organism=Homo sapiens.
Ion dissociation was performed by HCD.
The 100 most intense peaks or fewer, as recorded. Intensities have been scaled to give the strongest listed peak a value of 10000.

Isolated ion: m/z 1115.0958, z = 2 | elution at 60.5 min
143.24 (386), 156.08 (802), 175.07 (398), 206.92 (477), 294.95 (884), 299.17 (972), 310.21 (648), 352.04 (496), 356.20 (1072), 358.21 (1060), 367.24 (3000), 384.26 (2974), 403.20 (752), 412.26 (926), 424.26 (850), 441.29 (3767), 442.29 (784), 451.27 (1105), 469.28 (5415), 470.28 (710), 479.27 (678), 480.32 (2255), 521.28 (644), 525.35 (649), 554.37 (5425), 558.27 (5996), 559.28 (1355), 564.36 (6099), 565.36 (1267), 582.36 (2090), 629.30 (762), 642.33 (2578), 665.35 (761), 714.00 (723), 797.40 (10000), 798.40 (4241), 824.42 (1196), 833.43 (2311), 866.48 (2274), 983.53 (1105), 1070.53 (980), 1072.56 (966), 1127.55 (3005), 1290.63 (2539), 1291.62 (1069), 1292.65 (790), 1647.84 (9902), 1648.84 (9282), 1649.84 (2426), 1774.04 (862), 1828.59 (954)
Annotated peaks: 156.08 (y1 +H) | 558.27 (y5) | 629.30 (y6 +A) | 797.40 (y8 +PA) | 1070.53 (y11 +SSV) | 1127.55 (y12 +G) | 1290.63 (y13 +Y) | 1647.84 (y16 +PFL) | 824.42 (y16 2+) | 299.17 (b4) | 412.26 (b5 +L) | 469.28 (b6 +G) | 582.36 (b7 +I) | 451.27 (b6-H2O) | 564.36 (b7-H2O) | 384.26 (a5) | 441.29 (a6) | 554.37 (a7) | 175.07 (int. SS) | 358.21 (int. IPF) | 403.20 (int. PAAY) | 479.27 (int. PAAPAA) | 521.28 (int. PFLY) | 442.29 (a6 13C) | 470.28 (b6 13C) | 559.28 (y5 13C) | 565.36 (b7-H2O 13C) | 798.40 (y8 13C) | 1648.84 (y16 13C) | 1649.84 (y16 13C2)
Putative peptide: GLAGLGIPFLYGSSVPAAPAAYH - almost certain
Molecular formula: C106H157N25O28; Precursor error: +6.3 ppm; Intensity explained: 78%; Bond coverage: 11 of 22; Taxon: Homo sapiens; Order taken from the database: G1-G4, P8-L10, S13-V15, P16-A17, P19-Y22